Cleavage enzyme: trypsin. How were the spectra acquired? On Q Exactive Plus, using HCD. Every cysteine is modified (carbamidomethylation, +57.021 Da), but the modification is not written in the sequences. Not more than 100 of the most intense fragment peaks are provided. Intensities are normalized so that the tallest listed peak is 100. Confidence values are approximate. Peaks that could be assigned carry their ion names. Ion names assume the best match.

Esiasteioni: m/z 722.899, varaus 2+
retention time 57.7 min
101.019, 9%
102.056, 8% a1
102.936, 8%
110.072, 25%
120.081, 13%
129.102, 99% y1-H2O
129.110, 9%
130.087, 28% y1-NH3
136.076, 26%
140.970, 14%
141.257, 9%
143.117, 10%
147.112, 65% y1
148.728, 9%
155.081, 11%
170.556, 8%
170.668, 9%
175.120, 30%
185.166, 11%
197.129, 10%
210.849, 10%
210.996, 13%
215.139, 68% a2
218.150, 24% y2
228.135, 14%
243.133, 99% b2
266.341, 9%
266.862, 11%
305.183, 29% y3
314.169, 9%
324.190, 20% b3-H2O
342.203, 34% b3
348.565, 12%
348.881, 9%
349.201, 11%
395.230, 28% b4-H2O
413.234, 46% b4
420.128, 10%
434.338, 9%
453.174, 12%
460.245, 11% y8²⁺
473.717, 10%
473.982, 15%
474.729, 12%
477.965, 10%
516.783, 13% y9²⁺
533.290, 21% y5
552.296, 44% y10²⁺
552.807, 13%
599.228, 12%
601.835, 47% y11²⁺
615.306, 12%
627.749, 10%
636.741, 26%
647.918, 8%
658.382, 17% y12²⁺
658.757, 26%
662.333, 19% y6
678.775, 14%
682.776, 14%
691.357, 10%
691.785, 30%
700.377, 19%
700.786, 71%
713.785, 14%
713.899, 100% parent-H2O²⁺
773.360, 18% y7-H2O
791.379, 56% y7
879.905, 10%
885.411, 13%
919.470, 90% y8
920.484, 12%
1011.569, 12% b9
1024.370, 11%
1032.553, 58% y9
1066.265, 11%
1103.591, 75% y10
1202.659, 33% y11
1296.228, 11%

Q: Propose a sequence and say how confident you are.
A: ELVALKEEVESAK, 0.99

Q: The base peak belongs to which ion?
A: The ion parent-H2O²⁺ gives the peak at m/z 713.899; it corresponds to the whole peptide after loss of water.

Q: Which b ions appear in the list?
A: b2, b3, b4 and b9.

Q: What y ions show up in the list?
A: y1, y2, y3, y5, y6, y7, y8, y9, y10, y11 and y12.